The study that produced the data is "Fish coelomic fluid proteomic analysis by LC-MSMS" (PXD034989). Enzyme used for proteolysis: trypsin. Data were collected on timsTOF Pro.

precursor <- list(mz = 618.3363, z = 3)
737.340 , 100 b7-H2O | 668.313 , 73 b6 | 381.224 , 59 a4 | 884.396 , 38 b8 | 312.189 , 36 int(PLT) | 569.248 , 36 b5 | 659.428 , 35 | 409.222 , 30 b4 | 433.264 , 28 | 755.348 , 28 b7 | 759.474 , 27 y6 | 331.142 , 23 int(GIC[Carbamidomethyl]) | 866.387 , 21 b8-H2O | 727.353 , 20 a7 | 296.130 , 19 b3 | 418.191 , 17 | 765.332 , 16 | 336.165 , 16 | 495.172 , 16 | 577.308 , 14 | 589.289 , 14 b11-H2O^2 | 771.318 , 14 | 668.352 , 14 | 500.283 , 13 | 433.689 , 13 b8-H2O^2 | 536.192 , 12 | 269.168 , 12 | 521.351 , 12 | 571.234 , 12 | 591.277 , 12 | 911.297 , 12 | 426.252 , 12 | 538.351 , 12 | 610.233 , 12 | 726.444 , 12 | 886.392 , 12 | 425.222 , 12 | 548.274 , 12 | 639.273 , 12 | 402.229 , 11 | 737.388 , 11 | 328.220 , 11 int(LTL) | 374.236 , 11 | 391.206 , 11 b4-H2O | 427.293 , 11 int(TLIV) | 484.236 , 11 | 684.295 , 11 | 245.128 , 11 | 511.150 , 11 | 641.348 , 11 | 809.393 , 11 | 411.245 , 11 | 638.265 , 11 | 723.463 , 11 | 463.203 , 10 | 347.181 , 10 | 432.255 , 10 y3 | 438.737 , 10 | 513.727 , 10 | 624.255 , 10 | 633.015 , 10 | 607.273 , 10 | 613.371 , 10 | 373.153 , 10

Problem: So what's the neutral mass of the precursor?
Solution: It is 1851.987 Da, since (m/z − 1.00728) × 3 gives that value.

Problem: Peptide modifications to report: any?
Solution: Yes, as follows: carbamidomethylation on C5.

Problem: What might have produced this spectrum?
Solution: THGIC[Carbamidomethyl]VSEPLTLIVWK
Conf.: 0.99

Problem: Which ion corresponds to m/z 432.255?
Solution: Peak at m/z 432.255, assigned y3: the last 3 residues (VWK), charge 1+.

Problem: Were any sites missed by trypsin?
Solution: No missed sites.

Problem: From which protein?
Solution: Complement C3 isoform X1 (LOC106564830, A0A1S3L7F1, Salmo salar), residues 805 to 820 (other genes whose proteins hold it: 3).

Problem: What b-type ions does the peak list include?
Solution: b3, b4, b5, b6, b7 and b8.